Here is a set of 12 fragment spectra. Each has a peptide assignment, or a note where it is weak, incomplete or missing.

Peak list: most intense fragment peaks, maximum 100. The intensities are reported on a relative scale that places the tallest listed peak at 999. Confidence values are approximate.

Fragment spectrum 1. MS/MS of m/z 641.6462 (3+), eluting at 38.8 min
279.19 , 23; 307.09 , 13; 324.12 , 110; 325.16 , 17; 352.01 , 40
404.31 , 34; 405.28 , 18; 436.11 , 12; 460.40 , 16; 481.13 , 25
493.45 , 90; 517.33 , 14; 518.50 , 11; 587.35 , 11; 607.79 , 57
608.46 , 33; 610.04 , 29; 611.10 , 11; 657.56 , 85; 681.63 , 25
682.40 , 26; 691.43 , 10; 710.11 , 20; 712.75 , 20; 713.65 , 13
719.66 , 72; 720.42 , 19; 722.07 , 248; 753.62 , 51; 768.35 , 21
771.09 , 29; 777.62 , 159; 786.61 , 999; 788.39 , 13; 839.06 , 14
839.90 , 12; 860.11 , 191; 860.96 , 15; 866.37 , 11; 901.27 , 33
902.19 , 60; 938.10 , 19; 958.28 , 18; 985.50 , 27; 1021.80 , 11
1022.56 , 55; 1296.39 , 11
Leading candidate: [Carbamidomethyl]-FFEEVNDPAKNDALEK
Certainty: very low
Fragment assignments: a2 = 324.12; b2 = 352.01; b3 = 481.13; y9²⁺ = 493.45; y11²⁺ = 607.79; b4 = 610.04; b4 iso1 = 611.10; y12²⁺ = 657.56; y13²⁺ = 722.07; y14-H2O²⁺ or y14-NH3²⁺ = 777.62; y14²⁺ = 786.61; y15²⁺ = 860.11; y9 = 985.50

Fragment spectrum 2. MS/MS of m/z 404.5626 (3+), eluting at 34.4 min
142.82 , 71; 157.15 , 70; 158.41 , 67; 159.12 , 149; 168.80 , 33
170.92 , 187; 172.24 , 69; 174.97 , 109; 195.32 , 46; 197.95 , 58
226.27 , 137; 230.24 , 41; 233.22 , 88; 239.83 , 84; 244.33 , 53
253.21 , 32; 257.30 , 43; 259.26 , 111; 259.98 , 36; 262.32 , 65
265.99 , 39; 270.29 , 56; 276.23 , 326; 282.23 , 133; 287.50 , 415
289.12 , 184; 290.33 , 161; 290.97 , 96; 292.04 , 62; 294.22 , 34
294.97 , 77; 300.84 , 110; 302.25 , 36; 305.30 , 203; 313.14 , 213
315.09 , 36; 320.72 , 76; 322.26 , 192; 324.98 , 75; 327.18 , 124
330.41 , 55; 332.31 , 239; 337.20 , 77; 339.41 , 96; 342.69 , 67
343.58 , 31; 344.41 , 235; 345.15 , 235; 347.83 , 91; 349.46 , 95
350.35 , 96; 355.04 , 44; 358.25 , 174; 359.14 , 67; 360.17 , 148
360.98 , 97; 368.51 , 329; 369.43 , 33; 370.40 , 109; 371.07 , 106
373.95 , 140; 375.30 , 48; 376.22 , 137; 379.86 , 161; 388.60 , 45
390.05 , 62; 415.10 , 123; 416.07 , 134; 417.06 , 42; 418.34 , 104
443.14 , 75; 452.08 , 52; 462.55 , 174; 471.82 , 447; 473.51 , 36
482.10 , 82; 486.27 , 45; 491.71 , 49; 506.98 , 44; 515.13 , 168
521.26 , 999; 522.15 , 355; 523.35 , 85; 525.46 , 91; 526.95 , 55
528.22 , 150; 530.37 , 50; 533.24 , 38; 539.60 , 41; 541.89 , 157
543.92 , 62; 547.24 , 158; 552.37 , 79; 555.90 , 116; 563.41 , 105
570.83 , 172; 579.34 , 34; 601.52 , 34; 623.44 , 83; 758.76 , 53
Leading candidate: unassigned

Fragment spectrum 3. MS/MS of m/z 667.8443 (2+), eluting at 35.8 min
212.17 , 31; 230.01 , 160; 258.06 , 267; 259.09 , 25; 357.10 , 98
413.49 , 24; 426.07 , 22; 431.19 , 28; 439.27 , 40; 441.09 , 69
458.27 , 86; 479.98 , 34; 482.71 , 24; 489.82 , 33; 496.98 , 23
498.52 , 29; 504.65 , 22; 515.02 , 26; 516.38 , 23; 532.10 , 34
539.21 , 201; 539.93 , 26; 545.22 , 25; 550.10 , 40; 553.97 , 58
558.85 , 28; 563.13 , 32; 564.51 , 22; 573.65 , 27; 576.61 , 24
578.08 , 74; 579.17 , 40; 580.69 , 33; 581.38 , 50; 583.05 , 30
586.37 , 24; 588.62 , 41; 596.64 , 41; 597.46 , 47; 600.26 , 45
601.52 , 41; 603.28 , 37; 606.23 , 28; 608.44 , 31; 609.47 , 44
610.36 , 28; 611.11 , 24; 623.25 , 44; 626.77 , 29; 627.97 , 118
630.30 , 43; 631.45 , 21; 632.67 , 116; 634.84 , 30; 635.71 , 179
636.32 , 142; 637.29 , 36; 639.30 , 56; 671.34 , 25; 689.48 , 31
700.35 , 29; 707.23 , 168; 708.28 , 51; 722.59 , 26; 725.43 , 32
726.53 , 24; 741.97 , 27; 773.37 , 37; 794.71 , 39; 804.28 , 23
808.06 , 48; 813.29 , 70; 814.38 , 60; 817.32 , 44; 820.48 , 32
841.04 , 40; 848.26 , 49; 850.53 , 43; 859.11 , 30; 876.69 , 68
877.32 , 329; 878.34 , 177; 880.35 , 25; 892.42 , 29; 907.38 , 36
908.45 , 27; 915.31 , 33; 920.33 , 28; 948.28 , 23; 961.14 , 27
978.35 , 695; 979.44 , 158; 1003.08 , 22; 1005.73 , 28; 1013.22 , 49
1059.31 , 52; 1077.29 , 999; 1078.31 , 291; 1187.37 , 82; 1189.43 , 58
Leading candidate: [Carbamidomethyl]-TVVTGIEM[Oxidation]FHK
Certainty: moderate
Fragment assignments: a2 = 230.01; b2 = 258.06; b3 = 357.10; y3 = 431.19; b4 = 458.27; y9²⁺ = 539.21; y4 = 578.08; y5 = 707.23; y5 iso1 = 708.28; y7 = 877.32; y7 iso1 = 878.34; y8 = 978.35; y8 iso1 = 979.44; y9 = 1077.29; y9 iso1 = 1078.31

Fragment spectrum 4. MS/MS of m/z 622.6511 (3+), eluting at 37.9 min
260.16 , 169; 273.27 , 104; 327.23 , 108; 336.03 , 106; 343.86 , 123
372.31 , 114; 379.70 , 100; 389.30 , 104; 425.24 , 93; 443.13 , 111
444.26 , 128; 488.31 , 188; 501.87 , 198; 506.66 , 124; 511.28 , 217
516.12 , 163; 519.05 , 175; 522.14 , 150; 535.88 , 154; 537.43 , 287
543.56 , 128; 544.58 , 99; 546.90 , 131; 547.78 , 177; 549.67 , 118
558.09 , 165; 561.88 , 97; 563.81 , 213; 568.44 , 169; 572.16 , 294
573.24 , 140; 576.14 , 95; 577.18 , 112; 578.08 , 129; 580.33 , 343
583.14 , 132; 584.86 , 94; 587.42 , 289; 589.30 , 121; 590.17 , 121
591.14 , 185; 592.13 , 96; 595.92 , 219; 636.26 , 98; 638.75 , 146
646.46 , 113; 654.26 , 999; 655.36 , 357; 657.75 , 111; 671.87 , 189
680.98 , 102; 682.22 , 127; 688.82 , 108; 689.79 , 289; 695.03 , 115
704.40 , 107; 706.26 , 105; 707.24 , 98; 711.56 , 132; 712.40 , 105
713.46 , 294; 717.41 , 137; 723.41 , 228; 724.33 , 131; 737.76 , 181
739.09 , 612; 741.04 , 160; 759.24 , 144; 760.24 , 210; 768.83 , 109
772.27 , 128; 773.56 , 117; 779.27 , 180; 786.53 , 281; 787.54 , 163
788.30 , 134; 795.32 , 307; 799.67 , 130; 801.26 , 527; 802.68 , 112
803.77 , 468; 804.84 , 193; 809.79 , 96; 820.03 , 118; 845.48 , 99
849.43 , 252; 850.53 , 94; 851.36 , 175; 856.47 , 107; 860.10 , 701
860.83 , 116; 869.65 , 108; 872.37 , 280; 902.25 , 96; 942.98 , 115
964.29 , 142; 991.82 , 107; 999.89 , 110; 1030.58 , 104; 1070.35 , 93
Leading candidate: [Carbamidomethyl]-SQVFSTAADGQTQVEIK
Certainty: moderate
Fragment assignments: y2 = 260.16; b2 = 273.27; b3 or y3-NH3 = 372.31; y3 = 389.30; b8²⁺ = 425.24; y4 = 488.31; b10²⁺ = 511.28; y11²⁺ = 580.33; b13²⁺ = 689.79; y6 = 717.41; b14²⁺ or y14-H2O²⁺ = 739.09; b15²⁺ = 803.77; y7 = 845.48; b8 = 849.43; b8 iso1 = 850.53; b16²⁺ = 860.10; b9 = 964.29

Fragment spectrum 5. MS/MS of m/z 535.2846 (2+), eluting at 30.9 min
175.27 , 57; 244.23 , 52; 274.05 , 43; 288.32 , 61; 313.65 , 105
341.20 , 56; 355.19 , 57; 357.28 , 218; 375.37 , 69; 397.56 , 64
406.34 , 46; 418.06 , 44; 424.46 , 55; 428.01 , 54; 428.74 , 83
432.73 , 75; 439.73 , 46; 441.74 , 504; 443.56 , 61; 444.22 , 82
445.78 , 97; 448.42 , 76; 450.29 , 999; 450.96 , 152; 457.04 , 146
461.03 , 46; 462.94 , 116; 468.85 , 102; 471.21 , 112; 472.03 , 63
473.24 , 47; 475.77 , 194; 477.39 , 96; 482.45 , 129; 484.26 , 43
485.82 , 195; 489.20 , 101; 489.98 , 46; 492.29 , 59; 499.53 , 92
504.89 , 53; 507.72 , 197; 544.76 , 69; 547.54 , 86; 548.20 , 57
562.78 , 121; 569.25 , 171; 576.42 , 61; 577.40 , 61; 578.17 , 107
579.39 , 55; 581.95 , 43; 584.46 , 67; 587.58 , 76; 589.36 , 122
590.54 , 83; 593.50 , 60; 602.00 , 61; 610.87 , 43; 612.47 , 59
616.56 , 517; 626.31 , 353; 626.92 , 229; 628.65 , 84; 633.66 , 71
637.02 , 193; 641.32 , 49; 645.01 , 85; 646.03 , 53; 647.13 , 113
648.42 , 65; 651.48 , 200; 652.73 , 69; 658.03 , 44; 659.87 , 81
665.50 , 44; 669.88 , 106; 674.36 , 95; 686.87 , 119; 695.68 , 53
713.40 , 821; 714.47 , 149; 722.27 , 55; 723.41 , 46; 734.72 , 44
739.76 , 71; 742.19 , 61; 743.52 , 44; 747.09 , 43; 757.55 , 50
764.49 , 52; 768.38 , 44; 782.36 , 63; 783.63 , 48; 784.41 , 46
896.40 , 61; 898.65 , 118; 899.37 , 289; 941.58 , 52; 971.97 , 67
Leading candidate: VAWSGSH[Carbamidomethyl]IR
Certainty: moderate
Fragment assignments: y2 = 288.32; y5²⁺ = 313.65; b3 = 357.28; b4 = 444.22; y7²⁺ = 450.29; y3 = 482.45; y8²⁺ = 485.82; y4 = 569.25; y5 = 626.31; y6 = 713.40; y6 iso1 = 714.47; b7 = 782.36; y7 = 899.37

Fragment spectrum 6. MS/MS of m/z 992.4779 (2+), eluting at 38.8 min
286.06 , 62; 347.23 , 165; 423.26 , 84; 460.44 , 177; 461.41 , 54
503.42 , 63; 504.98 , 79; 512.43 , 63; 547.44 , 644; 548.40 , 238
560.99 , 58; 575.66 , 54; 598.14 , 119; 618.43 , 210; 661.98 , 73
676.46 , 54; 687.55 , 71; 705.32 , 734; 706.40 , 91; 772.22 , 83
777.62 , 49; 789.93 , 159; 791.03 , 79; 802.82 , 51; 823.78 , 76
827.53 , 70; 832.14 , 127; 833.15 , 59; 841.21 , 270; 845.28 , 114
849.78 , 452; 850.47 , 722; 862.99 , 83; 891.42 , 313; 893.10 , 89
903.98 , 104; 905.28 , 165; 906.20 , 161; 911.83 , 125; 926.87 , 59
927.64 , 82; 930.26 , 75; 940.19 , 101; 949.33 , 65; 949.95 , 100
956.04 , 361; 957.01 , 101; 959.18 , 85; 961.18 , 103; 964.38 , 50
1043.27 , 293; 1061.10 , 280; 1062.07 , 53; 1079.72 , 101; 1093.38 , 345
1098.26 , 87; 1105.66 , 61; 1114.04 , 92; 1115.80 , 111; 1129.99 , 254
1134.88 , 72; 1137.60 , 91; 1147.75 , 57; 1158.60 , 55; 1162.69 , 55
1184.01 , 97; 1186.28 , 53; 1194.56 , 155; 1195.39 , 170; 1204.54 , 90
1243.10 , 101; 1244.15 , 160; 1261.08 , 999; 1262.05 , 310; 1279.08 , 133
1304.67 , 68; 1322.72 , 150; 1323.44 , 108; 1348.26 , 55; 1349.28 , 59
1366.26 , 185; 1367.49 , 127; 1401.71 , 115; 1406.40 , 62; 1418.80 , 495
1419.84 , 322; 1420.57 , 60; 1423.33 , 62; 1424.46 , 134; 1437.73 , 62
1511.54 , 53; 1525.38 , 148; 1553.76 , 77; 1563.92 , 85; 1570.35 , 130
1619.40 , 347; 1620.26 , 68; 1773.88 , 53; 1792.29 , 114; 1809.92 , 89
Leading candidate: [Carbamidomethyl]-DIQM[Oxidation]TQTTSSLSASLGDR
Certainty: high
Modifications: carbamidomethylation on the N-terminus and oxidation on M4; Intensity explained: 30%; Residues whose order the peaks leave open: D1-I2, Q3-T5, T8-S9, S10-L11, G16-D17
Fragment assignments: b2 = 286.06; y3 = 347.23; y4 = 460.44; y4 iso1 = 461.41; y5 or y11²⁺ = 547.44; y12²⁺ = 598.14; y6 = 618.43; y13²⁺ = 661.98; y7 = 705.32; y7 iso1 = 706.40; b6-H2O = 772.22; y16²⁺ = 849.78; b7 = 891.42; y9 = 905.28; a8 = 964.38; b9 = 1079.72; y11 = 1093.38; y12 = 1194.56; y13-H2O = 1304.67; y13 = 1322.72; b13-NH3 = 1420.57; b13 = 1437.73; y15-NH3 = 1553.76; b17 = 1809.92

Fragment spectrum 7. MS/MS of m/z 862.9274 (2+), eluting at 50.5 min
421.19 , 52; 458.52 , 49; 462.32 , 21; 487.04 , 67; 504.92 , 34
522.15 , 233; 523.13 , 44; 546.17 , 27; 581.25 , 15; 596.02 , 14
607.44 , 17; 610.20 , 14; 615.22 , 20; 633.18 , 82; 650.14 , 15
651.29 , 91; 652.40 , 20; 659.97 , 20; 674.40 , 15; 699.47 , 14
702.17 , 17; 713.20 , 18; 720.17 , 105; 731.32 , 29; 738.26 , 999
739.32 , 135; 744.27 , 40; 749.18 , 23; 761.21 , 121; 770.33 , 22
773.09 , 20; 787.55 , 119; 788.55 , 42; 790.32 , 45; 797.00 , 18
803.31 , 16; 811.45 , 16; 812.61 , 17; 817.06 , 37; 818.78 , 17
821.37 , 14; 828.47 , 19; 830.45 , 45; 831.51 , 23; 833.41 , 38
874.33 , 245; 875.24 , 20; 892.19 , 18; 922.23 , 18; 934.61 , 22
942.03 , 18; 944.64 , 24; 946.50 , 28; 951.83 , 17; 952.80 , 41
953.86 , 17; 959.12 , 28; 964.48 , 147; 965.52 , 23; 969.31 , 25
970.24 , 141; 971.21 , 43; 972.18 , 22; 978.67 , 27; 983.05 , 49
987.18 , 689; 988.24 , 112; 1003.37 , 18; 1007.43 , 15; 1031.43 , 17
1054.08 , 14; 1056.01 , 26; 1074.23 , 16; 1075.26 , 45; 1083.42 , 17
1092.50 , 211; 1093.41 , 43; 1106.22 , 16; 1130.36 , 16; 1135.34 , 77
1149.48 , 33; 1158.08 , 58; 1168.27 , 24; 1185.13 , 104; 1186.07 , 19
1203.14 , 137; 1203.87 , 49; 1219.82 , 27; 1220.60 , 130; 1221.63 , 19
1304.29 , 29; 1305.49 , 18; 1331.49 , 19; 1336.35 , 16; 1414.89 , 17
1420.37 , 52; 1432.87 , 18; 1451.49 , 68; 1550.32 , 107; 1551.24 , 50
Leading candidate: [Carbamidomethyl]-C[Carbamidomethyl]SSLQQLISETM[Oxidation]VR
Certainty: moderate
Fragment assignments: y3 = 421.19; b4-H2O = 487.04; y4 = 522.15; y4 iso1 = 523.13; b5-H2O = 615.22; b5 = 633.18; y5 = 651.29; y5 iso1 = 652.40; y6-H2O = 720.17; y6 = 738.26; y6 iso1 = 739.32; b6-NH3 = 744.27; b6 = 761.21; y7-H2O = 833.41; b7 = 874.33; b7 iso1 = 875.24; y8-H2O = 946.50; y8 = 964.48; y8 iso1 = 965.52; b8-H2O = 969.31; b8-NH3 = 970.24; b8-NH3 iso1 = 971.21; b8 = 987.18; b8 iso1 = 988.24; y9 = 1092.50; y9 iso1 = 1093.41; y10 = 1220.60; y10 iso1 = 1221.63; b12 = 1451.49

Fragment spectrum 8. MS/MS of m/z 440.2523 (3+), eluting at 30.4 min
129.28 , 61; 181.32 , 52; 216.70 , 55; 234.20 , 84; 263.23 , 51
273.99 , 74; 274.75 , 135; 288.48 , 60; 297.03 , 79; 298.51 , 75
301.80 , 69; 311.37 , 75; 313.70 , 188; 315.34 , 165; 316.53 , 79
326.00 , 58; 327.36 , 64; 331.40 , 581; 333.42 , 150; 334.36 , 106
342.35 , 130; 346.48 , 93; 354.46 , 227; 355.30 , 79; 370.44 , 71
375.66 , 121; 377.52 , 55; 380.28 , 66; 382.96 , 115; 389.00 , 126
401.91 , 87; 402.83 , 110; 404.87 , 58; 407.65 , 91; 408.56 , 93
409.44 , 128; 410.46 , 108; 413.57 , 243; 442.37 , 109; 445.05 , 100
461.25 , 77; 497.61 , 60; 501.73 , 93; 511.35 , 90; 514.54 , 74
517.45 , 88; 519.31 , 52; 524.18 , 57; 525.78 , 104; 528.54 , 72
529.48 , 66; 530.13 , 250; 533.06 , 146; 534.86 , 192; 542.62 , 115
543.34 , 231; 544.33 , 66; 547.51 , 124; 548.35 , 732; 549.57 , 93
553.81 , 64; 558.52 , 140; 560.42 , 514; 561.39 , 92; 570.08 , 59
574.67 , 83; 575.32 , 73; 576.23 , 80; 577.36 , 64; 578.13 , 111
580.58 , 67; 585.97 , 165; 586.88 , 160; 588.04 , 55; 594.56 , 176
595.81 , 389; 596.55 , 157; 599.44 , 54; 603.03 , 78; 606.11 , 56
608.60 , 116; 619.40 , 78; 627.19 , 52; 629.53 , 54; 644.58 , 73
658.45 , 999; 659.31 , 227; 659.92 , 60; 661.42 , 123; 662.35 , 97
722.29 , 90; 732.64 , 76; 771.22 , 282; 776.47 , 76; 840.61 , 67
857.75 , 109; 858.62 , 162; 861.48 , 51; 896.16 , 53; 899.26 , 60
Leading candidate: no confident match

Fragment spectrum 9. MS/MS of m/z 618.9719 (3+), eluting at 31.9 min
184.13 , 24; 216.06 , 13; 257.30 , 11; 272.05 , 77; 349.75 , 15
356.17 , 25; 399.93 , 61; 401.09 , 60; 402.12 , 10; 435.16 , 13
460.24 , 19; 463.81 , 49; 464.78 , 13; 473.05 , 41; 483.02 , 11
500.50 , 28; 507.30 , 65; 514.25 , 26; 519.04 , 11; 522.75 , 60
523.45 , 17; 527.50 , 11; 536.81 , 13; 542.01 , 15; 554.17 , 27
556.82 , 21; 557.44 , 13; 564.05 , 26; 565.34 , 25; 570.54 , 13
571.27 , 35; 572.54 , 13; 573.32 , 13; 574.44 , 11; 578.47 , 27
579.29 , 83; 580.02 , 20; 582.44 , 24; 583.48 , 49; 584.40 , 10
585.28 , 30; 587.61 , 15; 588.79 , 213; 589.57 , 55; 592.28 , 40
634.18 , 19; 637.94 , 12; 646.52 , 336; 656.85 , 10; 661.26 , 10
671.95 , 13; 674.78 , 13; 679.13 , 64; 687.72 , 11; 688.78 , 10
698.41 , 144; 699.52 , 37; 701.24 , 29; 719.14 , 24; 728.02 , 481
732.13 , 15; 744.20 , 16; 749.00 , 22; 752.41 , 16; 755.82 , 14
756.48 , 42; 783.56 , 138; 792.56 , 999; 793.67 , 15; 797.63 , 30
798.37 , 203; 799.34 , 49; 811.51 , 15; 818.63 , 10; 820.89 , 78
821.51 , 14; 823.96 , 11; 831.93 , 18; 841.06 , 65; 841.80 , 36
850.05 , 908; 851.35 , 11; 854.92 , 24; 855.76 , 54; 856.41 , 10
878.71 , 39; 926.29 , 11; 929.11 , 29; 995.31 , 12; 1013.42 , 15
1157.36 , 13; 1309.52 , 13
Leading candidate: [Carbamidomethyl]-VDEYDYSKPIQGQQK
Certainty: moderate
Fragment assignments: b2 = 272.05; y7²⁺ = 399.93; y8²⁺ = 463.81; y9²⁺ = 507.30; b4 = 564.05; y5-NH3 = 571.27; y10²⁺ = 588.79; y11²⁺ = 646.52; b5 = 679.13; b11²⁺ = 698.41; y6 = 701.24; y12²⁺ = 728.02; y13-H2O²⁺ = 783.56; y13²⁺ = 792.56; y7 = 798.37; y7 iso1 = 799.34; y14²⁺ = 850.05; b14²⁺ = 854.92

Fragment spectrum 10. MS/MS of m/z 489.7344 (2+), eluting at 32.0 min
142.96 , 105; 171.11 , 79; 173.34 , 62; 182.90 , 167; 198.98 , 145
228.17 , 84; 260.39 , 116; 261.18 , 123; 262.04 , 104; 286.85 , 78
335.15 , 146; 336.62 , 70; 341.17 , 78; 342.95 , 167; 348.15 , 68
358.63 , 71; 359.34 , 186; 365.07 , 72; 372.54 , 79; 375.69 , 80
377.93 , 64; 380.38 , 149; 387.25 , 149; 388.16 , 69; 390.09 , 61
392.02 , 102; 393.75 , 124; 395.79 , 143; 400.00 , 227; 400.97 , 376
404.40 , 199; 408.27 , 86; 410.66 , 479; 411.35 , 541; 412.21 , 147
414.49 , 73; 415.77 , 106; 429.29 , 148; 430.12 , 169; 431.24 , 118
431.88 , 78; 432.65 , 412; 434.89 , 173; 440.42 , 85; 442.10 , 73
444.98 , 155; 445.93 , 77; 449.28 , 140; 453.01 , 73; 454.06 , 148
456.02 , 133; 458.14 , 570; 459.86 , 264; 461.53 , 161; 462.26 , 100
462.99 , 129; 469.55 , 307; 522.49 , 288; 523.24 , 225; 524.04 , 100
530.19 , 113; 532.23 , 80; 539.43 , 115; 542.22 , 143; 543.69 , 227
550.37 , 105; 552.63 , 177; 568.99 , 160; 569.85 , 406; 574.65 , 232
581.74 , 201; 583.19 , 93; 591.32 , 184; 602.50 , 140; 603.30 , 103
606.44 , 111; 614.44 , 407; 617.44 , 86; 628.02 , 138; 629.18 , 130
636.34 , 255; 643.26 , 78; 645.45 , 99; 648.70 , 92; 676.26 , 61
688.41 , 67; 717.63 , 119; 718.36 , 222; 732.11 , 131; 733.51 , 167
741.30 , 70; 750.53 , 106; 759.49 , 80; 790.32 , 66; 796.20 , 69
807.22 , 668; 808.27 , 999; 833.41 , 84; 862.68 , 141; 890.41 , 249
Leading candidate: GLGDIM[Oxidation]N[Deamidated]NK
Certainty: high
Could also be: GLGDIM[Oxidation]NN[Deamidated]K (very low)
Modifications: oxidation on M6 and deamidation on N7; Intensity explained: 11%; Residues whose order the peaks leave open: G1-L2, I5-N7, N8-K9
Fragment assignments under the best match: b2 = 171.11; b3 = 228.17; y2 = 261.18; y5 = 636.34; b7 = 718.36; y7-H2O = 790.32; y7 = 808.27

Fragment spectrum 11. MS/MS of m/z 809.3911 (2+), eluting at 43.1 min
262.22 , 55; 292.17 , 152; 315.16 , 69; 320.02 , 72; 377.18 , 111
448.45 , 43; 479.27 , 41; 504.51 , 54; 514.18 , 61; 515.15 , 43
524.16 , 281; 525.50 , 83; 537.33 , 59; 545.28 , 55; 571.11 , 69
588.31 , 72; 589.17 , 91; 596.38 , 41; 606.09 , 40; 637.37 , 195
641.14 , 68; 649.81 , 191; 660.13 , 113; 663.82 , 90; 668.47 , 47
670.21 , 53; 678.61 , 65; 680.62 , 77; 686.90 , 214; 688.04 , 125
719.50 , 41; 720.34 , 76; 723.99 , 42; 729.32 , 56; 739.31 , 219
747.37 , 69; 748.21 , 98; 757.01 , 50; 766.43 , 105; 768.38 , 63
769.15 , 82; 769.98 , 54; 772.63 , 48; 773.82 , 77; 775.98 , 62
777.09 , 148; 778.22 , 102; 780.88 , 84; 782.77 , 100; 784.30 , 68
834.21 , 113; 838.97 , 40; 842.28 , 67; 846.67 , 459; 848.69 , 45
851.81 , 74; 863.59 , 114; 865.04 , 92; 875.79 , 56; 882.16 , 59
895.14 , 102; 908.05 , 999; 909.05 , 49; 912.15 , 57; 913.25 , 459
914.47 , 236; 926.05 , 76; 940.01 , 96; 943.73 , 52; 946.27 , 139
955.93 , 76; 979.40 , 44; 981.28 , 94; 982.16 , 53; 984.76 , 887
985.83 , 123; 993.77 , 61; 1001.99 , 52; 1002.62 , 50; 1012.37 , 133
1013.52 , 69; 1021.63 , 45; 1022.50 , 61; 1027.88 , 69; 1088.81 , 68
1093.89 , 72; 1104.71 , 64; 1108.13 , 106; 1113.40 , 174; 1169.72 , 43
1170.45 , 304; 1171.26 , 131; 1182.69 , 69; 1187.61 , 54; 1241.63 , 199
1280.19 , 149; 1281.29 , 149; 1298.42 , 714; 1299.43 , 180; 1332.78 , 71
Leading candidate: [Carbamidomethyl]-YVGAGTVEFIM[Oxidation]DSR
Certainty: moderate
Fragment assignments: y2 = 262.22; a2 = 292.17; b2 = 320.02; y3 or b3 = 377.18; y4 = 524.16; b6-H2O = 588.31; b6 = 606.09; y5 = 637.37; y12²⁺ = 649.81; y6 = 784.30; b8 = 834.21; y7 = 913.25; b9 = 981.28; b9 iso1 = 982.16; y8 = 1012.37; y8 iso1 = 1013.52; y9 = 1113.40; y10 = 1170.45; y10 iso1 = 1171.26; y11 or b11 = 1241.63; y12 = 1298.42; y12 iso1 = 1299.43

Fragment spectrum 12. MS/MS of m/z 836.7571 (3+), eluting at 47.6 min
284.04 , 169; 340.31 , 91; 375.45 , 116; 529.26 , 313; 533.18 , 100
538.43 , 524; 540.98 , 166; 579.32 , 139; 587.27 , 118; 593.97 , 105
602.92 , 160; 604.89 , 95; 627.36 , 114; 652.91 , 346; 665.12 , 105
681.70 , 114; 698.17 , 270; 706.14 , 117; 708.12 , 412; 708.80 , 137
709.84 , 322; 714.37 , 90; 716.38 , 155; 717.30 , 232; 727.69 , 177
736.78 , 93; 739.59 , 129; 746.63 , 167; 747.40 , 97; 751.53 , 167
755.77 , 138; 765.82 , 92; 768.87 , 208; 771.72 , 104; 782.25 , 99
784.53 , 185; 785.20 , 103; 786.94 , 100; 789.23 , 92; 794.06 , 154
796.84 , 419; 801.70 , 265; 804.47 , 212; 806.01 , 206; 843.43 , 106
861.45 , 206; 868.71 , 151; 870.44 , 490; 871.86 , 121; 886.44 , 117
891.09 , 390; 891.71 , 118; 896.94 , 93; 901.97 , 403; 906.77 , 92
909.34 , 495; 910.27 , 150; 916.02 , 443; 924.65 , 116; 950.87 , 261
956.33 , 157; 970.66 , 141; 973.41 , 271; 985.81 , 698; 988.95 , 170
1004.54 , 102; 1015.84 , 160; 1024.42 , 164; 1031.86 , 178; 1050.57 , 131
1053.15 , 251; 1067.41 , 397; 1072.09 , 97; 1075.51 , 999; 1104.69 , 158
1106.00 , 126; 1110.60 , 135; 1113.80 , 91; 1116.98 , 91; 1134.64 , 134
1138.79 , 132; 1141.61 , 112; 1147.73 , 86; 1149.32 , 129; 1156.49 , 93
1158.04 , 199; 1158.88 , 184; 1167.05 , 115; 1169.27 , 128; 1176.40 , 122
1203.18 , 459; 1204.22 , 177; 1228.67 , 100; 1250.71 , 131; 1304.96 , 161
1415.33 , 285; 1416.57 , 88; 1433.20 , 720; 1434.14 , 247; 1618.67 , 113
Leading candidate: VASGQALAAFC[Propionamide]LTEPSSGSDVASIR
Certainty: high
Modifications: propionamide on C11; Intensity explained: 32%; Residues whose order the peaks leave open: V1-A2, S3-A8, S17-V21, S23-R25
Fragment assignments: y11²⁺ = 538.43; b13²⁺ = 652.91; b8 = 698.17; b14-H2O²⁺ = 708.12; y14²⁺ = 709.84; b14²⁺ = 717.30; b15²⁺ = 765.82; y15²⁺ = 796.84; y16²⁺ = 870.44; y9 = 891.09; b19-H2O²⁺ or b10 = 916.02; b21²⁺ = 1031.86; b22²⁺ = 1067.41; y11 = 1075.51; y23²⁺ = 1169.27; b12 = 1203.18; b12 iso1 = 1204.22

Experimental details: The biological source of the sample is Mus musculus. The study maps proteins that bind the cardiac ryanodine receptor RyR2 in mouse ventricles and asks how phosphorylation at serine 2814 changes these interactions. Wild-type ventricular lysates were pulled down with anti-RyR2 antibody, IgG isotype control or beads only. Parallel anti-RyR2 pull-downs were done from wild-type, S2814A (non-phosphorylatable) and S2814D (phosphomimetic) knock-in mice. The sample: material: heart ventricle lysate. Enzymatic digestion was performed using trypsin. The measurements used LTQ Orbitrap Discovery as the mass spectrometer and CID for fragmentation. Expect fragment mass errors of up to 0.5 m/z.